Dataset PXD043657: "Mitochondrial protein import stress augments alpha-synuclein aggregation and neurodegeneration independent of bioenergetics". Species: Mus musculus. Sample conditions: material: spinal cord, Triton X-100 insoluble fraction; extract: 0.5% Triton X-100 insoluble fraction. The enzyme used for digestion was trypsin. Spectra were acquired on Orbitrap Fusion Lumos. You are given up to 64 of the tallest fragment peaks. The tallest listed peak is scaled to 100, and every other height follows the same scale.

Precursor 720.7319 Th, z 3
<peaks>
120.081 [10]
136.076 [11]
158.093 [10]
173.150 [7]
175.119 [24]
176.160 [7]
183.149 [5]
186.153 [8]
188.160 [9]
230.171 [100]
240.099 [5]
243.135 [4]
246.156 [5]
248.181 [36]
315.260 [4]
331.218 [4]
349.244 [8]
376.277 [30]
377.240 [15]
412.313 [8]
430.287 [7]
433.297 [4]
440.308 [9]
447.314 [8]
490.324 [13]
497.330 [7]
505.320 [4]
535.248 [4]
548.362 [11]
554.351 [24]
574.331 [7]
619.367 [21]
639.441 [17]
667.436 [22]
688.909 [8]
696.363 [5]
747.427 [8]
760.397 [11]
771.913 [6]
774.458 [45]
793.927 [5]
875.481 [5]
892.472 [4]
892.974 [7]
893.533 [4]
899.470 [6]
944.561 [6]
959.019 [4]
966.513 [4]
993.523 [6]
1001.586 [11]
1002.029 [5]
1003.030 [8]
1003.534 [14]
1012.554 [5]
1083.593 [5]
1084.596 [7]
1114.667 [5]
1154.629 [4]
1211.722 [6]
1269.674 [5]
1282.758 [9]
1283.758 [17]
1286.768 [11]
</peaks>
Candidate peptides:
1. [TMT6plex]-FLEQQNAALRGELSQAR (confidence 99%)
PTMs: a TMT 6/10/11-plex tag on the N-terminus; Calculated mass: 2159.1650 Da; Matched intensity: 39%; Species: Mus musculus; Neutral mass: 2159.174 Da; Stretches of unproven order: N6-R10, G11-E12, L13-Q15
Peak labels:
ion	m/z
tag ion	230.171
y1	175.119
b3	619.367
b1	377.240
b2	490.324
y7	760.397
y1-NH3	158.093
imm F	120.081
a1	349.244
b4	747.427
y5	574.331
y10-NH3+i	1084.596
y16²⁺+i	892.974
y8-NH3	899.470
b5	875.481
y10-NH3	1083.593
b12²⁺	793.927
y2	246.156
y9-NH3	1012.554
y16²⁺	892.472
y11-NH3	1154.629